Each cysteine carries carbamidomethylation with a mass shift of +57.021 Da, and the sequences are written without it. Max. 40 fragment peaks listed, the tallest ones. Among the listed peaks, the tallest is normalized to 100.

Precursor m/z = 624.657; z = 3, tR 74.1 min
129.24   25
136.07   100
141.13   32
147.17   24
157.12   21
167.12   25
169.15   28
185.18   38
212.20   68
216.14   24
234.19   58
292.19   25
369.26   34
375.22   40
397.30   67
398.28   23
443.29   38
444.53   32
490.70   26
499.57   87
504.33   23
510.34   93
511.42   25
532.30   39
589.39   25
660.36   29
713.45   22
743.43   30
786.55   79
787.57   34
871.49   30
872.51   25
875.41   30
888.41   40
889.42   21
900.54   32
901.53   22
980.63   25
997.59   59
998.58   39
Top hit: APSLYQTNPNYILYSK, medium, 80% / APSLYQTNPNYLLYSK, very low, 20%
The sequence fits with Ile and with Leu.
Precursor neutral mass: 1870.949 Da
What each peak is under the best match:
immonium Y	136.07
a2	141.13
y1	147.17
b2	169.15
y2-H2O	216.14
y2	234.19
b4	369.26
y3	397.30
y3 13C	398.28
y8 2+	499.57
a5	504.33
y4	510.34
y4 13C	511.42
b5	532.30
b6	660.36
b7-H2O or y12-H2O 2+	743.43
y6	786.55
y6 13C	787.57
b8	875.41
y7	900.54
y7 13C	901.53
y8	997.59
y8 13C	998.58

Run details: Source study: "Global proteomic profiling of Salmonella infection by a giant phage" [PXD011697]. The sample originates from Salmonella phage SPN3US. Sample details: material: cells; medium: M9CA medium with glucose. Proteins were cut into peptides with trypsin. Analysis was carried out on Orbitrap Fusion Lumos. Expect fragment mass errors of up to 0.5 m/z.